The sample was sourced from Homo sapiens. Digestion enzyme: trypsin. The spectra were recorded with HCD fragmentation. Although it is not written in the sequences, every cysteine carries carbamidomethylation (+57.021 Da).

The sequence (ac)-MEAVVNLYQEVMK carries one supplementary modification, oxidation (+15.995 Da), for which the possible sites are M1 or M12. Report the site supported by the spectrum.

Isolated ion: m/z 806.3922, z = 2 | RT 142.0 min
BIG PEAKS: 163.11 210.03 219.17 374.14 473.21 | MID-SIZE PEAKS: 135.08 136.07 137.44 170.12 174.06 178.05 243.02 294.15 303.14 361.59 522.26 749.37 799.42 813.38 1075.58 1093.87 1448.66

Evidence: b3 at 374.14, b4 at 473.21 and y6 at 813.38. Fits M12. Does not fit M1. (ac)-MEAVVNLYQEVM(ox)K, modified at M12.

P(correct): 99%
Assigned peaks:
136.07,imm. Y
174.06,b1
294.15,y2
374.14,b3
473.21,b4
522.26,y4
813.38,y6
1075.58,y9-CH4SO
1448.66,b12-NH3